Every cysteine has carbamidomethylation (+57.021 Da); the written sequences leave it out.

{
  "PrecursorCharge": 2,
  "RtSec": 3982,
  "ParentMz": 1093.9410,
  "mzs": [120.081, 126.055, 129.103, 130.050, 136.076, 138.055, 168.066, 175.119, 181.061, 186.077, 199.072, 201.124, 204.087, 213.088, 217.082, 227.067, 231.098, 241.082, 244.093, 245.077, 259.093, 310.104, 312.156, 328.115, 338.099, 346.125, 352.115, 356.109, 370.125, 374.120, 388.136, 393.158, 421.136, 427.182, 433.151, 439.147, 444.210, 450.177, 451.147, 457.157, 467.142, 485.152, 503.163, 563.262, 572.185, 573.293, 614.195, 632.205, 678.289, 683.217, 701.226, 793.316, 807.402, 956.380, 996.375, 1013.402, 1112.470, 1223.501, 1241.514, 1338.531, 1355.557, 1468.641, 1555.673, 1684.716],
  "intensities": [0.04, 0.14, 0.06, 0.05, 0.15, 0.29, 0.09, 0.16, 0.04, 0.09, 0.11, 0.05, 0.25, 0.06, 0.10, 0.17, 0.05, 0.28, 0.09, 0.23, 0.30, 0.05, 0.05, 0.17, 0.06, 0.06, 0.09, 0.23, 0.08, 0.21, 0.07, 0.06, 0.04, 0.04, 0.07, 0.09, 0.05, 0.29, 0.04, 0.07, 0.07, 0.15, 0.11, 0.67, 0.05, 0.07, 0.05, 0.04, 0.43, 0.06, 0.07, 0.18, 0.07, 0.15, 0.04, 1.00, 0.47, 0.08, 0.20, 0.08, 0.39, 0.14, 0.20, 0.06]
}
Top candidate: none found
Measured neutral mass: 2185.867 Da

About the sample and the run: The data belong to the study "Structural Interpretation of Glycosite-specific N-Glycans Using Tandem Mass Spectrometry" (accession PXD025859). The sample: organism: Mus musculus; material: brain; treatment: sialidase. Protease used: trypsin. MS2 spectra: HCD, acquired on Orbitrap Fusion Lumos.